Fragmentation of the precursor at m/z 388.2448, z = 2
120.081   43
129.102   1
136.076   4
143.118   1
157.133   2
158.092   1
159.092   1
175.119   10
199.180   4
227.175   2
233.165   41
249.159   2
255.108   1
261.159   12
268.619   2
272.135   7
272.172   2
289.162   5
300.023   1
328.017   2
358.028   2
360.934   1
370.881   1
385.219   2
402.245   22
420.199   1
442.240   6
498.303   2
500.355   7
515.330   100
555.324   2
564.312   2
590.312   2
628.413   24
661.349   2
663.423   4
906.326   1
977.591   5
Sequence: IFLGLGR 35%; else IFLAVGR 20%
Another sequence also explains some of the peaks.
Observed mass: 774.475 Da
Peak labels under the best match:
imm. F: 120.081
y1-NH3: 158.092
y1: 175.119
a2: 233.165
b2: 261.159
y4-NH3: 385.219
y4: 402.245
y5-NH3: 498.303
y5: 515.330

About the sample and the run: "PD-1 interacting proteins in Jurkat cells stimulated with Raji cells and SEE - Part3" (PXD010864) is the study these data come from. The analysed material came from Homo sapiens. Experimental condition: strain: Jurkat T cells with Raji B cells; material: cell lysate; extract: Strep-Tactin affinity purification of PD-1 complexes. Digestion was done with trypsin. The measurements were made on Orbitrap Fusion Lumos. Fragments with a clear isotope pattern were recalculated as singly charged ions.